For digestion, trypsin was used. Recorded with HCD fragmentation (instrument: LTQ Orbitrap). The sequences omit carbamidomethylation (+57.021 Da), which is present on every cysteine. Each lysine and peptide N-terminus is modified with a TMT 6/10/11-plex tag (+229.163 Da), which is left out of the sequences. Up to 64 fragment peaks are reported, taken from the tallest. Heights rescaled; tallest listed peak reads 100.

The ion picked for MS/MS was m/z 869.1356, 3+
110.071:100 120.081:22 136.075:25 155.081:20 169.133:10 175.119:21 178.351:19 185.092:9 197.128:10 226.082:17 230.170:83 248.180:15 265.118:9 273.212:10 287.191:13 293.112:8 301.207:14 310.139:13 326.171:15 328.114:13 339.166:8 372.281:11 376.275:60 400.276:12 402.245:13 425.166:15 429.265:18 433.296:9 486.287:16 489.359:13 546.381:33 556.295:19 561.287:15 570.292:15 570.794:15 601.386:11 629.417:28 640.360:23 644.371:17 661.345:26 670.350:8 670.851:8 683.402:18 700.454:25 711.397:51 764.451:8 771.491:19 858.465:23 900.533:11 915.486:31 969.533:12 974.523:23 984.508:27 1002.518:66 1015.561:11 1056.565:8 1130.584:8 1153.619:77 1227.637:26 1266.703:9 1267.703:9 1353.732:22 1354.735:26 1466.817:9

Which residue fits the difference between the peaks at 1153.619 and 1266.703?
The residue matching the gap of 113.084 is leucine or isoleucine (L/I), residue mass 113.084.

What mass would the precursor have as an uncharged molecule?
2604.385 Da, i.e. (m/z − 1.00728) × 3.

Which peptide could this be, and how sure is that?
  AQGPGAFGSHLSLPSPVELEQVR, firm, 99%

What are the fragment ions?
110.07 H immonium, 120.08 F immonium, 155.08 internal-GP, 169.13 internal-PV-CO, 175.12 y(1), 185.09 internal-PS, 197.13 internal-PV, 230.17 cleaved tag, 273.21 a(1), 301.21 b(1), 326.17 internal-PVE, 402.25 y(3), 429.27 b(2), 486.29 b(3), 561.29 b(10)-H2O²⁺, 570.29 b(10)²⁺, 570.79 b(10)²⁺ 13C, 640.36 b(5), 644.37 y(5), 661.35 b(12)-H2O²⁺, 670.35 b(12)²⁺, 670.85 b(12)²⁺ 13C, 683.40 a(6), 711.40 b(6), 858.47 b(7), 915.49 b(8), 969.53 y(8), 974.52 y(18)-H2O²⁺, 984.51 b(9)-H2O, 1002.52 b(9), 1056.57 y(9), 1153.62 y(10), 1266.70 y(11), 1267.70 y(11) 13C, 1353.73 y(12), 1354.74 y(12) 13C, 1466.82 y(13)

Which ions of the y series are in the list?
y1, y3, y5, y8, y9, y10, y11, y12 and y13.

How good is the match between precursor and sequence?
Taking 869.1360 as the calculated m/z, the error equals -0.5 ppm.

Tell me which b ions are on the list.
b1, b2, b3, b5, b6, b7, b8, b9, b10 and b12.